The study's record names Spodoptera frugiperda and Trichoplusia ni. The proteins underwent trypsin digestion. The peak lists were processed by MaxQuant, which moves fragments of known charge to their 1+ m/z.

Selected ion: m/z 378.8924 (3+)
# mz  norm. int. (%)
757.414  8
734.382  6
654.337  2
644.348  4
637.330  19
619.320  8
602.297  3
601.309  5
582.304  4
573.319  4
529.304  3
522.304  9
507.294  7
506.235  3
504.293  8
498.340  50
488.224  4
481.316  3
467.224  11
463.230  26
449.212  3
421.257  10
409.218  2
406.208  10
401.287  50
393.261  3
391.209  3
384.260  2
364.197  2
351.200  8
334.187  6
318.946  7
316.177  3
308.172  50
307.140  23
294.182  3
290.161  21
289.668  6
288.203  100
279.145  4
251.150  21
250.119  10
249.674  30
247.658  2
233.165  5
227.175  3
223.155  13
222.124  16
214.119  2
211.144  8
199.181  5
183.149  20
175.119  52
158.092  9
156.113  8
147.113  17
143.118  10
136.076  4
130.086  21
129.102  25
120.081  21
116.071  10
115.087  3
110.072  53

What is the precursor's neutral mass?
With 1.00728 as the proton mass, (m/z − 1.00728) × 3 = 1133.655 Da.

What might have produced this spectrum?
1. GIHITDPILR (confidence 0.99)

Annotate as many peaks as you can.
y1	175.119
y2	288.203
y3	401.287
y4	498.340
y4^2	249.674
b3	308.172
b4	421.257
b5	522.304
b6	637.330
b7	734.382
y1-NH3	158.092
y3-NH3	384.260
y4-NH3	481.316
b3-H2O	290.161
b5-H2O	504.293
b6-H2O	619.320
a2	143.118
a4	393.261
internal-PI-CO	183.149
internal-IL-CO	199.181
internal-PI	211.144
internal-IH-CO	223.155
internal-IL	227.175
internal-IH	251.150
internal-HITD	467.224
imm. H	110.072